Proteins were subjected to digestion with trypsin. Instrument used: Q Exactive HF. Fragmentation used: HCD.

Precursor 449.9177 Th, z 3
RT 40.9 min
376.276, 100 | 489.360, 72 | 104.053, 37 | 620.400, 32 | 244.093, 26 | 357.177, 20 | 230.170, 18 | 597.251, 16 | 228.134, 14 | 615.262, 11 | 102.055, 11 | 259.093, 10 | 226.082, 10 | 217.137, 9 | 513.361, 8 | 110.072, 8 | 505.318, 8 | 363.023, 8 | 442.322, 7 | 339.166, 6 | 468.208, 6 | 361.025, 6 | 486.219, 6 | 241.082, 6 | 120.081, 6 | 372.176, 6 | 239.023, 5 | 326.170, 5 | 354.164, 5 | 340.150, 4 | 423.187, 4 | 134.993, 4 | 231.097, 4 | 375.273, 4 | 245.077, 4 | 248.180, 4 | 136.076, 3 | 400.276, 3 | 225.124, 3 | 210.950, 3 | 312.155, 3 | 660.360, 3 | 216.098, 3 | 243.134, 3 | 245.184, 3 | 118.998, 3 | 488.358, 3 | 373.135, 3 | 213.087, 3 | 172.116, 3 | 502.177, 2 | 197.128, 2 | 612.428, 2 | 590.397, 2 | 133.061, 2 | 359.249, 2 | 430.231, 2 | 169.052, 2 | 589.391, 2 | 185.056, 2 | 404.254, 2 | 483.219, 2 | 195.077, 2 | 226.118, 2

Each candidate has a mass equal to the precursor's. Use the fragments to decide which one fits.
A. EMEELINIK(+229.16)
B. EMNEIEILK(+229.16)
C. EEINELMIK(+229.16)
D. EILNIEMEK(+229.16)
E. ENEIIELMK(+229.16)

Option C. Tally of matched b and y ions: 3 for A, 3 for B, 8 for C, 3 for D and 5 for E.

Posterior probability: 99%
Peak labels:
376.276 → y1
489.360 → y2
245.184 → y2++
620.400 → y3
259.093 → b2
372.176 → b3
486.219 → b4
615.262 → b5
359.249 → y1-NH3
241.082 → b2-H2O
354.164 → b3-H2O
468.208 → b4-H2O
597.251 → b5-H2O
102.055 → a1
231.097 → a2
216.098 → internal NE-CO
225.124 → internal EI-H2O
226.082 → internal NE-H2O
228.134 → internal IN
243.134 → internal EI
244.093 → internal NE
339.166 → internal EIN-H2O
357.177 → internal EIN
104.053 → imm. M
230.170 → tag ion